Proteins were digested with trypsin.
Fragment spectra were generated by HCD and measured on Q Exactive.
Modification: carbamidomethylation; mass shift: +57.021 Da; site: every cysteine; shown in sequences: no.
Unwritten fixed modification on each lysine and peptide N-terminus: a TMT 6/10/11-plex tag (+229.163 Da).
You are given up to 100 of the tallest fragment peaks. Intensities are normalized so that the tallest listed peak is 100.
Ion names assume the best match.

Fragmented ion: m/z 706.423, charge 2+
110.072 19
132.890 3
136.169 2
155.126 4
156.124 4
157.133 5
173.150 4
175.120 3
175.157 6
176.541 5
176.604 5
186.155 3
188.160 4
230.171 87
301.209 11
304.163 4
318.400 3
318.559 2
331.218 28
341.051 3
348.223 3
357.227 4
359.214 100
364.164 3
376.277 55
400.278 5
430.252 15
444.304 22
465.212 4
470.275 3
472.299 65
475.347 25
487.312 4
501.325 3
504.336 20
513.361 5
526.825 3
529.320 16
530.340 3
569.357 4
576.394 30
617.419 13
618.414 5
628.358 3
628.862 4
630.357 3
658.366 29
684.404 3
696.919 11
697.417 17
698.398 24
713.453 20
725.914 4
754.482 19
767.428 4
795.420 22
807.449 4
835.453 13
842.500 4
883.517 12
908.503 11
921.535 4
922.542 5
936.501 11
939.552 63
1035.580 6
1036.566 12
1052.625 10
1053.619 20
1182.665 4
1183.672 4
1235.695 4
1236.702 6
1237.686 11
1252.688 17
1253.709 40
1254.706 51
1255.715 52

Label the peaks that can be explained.
376.277 -> y1, 504.336 -> y2, 617.419 -> y3, 754.482 -> y4, 883.517 -> y5, 1053.619 -> y7, 359.214 -> b1, 430.252 -> b2, 529.320 -> b3, 658.366 -> b4, 795.420 -> b5, 908.503 -> b6, 1036.566 -> b7, 487.312 -> y2-NH3, 331.218 -> a1, 501.325 -> a3, 767.428 -> a5, 697.417 -> prec-H2O(2+), 110.072 -> immonium H, 230.171 -> intact tag

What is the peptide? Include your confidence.
- EAVEHLQK 0.95

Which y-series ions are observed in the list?
y1, y2, y3, y4, y5 and y7.

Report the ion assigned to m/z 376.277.
m/z 376.277 corresponds to y1, i.e. the last residue (K), charge 1+.

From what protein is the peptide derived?
Apolipoprotein A-IV (APOA4, P06727), residues 44 to 51.

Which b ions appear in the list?
b1, b2, b3, b4, b5, b6 and b7.